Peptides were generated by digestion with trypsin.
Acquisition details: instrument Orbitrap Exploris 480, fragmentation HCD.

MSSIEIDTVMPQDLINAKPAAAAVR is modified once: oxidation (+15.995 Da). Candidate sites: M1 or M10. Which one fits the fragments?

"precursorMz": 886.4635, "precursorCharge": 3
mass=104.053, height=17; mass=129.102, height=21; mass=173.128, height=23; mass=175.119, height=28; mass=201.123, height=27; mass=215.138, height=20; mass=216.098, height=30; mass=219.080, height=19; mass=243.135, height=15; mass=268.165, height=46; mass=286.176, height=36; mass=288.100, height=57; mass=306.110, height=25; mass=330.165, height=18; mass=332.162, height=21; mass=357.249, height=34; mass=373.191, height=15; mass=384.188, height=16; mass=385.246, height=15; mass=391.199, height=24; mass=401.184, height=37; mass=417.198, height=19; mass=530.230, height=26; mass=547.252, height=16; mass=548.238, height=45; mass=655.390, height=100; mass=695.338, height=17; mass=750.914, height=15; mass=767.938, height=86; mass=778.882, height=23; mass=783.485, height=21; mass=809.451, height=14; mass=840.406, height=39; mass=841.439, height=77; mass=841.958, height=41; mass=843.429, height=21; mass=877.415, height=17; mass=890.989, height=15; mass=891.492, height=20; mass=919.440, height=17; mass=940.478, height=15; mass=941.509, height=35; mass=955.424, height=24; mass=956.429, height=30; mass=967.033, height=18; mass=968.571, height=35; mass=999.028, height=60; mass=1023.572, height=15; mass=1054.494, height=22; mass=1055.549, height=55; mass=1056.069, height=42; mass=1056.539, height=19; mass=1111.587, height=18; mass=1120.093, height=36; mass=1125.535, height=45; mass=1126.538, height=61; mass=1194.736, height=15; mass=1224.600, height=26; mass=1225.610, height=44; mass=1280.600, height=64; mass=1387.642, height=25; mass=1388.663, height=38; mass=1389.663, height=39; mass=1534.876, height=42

Site = M10; peptide = MSSIEIDTVM[Oxidation]PQDLINAKPAAAAVR. Judged by b(5) at 548.238, y(19)++ at 999.028 and y(21)++ at 1120.093, the fit is to M10 and not to M1.

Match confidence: very strong, 99%
Fragment ions:
y(1) 175.12
y(7) 655.39
y(8) 783.49
y(10) 968.57
y(12) 1194.74
y(15) 1534.88
y(15)++ 767.94
y(17)++ 890.99
y(18)++ 941.51
y(19)++ 999.03
y(21)++ 1120.09
b(2) 219.08
b(3) 306.11
b(5) 548.24
y(19)-CH4SO++ 967.03
y(21)-NH3++ 1111.59
b(3)-H2O 288.10
b(4)-H2O 401.18
b(5)-H2O 530.23
internal SIE 330.17
internal SSIE 417.20
imm M 104.05
y(17)++ iso1 891.49